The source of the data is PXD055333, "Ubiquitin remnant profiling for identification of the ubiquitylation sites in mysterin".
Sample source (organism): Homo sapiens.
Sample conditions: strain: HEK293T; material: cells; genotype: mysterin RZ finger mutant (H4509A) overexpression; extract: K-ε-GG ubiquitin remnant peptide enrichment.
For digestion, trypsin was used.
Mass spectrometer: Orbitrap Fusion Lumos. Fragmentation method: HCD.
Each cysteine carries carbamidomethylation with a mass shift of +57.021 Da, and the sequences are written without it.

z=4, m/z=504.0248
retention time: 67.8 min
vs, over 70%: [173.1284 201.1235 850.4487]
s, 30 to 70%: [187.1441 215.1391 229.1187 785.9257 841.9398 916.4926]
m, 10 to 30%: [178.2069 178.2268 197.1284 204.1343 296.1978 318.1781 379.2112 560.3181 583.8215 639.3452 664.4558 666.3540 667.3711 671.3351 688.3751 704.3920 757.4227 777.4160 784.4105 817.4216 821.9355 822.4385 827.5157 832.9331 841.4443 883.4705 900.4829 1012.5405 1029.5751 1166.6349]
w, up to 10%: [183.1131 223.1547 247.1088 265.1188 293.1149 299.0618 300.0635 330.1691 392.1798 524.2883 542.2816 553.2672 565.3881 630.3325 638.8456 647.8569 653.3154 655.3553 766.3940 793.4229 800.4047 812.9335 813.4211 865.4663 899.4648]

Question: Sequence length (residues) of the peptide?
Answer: A total of 16 residues.

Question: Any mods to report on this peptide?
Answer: Yes, record a diglycine remnant of ubiquitin on K13.

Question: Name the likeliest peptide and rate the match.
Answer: ITVEYLQHIVEQK(gg)NGK 0.99

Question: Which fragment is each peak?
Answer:
  204.1343 y2
  318.1781 y3
  560.3181 y4
  688.3751 y5
  817.4216 y6
  916.4926 y7
  1029.5751 y8
  1166.6349 y9
  583.8215 y9++
  647.8569 y10++
  704.3920 y11++
  785.9257 y12++
  524.2883 y12+++
  850.4487 y13++
  215.1391 b2
  800.4047 y6-NH3
  899.4648 y7-NH3
  1012.5405 y8-NH3
  638.8456 y10-H2O++
  639.3452 y10-NH3++
  777.4160 y12-NH3++
  841.4443 y13-H2O++
  841.9398 y13-NH3++
  197.1284 b2-H2O
  296.1978 b3-H2O
  187.1441 a2
  173.1284 int(TV-CO)
  183.1131 int(TV-H2O)
  201.1235 int(TV)
  229.1187 int(VE)
  265.1188 int(EY-CO)
  293.1149 int(EY)
  330.1691 int(TVE)
  379.2112 int(LQH)

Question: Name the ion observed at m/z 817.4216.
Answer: Peak at m/z 817.4216, assigned y6: the last 6 residues (EQKNGK), charge 1+.

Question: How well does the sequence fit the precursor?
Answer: The deviation from the calculated m/z of 504.0245 is +0.5 ppm.

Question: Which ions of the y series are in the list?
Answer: y2, y3, y4, y5, y6, y7, y8, y9, y10, y11, y12 and y13.

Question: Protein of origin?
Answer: E3 ubiquitin-protein ligase RNF213 (RNF213, Q63HN8), residues 4747 to 4762.